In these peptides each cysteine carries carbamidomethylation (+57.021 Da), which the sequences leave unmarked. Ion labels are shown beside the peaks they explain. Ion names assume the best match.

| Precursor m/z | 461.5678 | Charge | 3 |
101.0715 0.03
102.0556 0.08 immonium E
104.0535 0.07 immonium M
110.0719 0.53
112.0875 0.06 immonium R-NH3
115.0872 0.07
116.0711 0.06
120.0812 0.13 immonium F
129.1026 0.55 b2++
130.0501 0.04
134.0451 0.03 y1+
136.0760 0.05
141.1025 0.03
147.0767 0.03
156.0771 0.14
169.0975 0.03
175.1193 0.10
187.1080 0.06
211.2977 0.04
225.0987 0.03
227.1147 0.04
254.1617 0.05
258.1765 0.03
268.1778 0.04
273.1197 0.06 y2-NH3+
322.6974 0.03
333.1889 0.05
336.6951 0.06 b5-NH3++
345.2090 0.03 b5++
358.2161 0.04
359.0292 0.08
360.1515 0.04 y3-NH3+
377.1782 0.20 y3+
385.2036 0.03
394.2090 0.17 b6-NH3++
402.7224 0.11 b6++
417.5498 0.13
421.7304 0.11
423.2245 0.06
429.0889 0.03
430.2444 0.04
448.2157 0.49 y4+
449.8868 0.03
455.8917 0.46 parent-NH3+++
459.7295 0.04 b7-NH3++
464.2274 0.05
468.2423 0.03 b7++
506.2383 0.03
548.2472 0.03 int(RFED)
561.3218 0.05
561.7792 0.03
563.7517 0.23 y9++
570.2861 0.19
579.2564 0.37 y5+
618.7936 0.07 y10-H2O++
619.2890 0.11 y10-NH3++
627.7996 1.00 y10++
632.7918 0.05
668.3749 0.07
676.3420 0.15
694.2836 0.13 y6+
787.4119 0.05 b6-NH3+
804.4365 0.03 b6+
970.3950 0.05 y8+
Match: KKRFEDMASRD
Confidence: 0.99
Alternative assignments: none found
Molecular formula: C57H95N19O19S
Monoisotopic mass: 1381.6772 Da
Explained intensity: 64%
Backbone bonds with an ion: 8 of 10

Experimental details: Sample origin: Macrostomum lignano. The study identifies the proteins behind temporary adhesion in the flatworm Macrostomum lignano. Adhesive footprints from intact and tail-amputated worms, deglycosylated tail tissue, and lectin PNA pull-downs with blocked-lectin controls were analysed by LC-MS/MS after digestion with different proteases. Conditions of this sample: strain: DV1; material: tail tissue; extract: deglycosylated. Peptides were produced with Lys-N as the protease. Fragmentation by HCD; spectra measured on Q Exactive.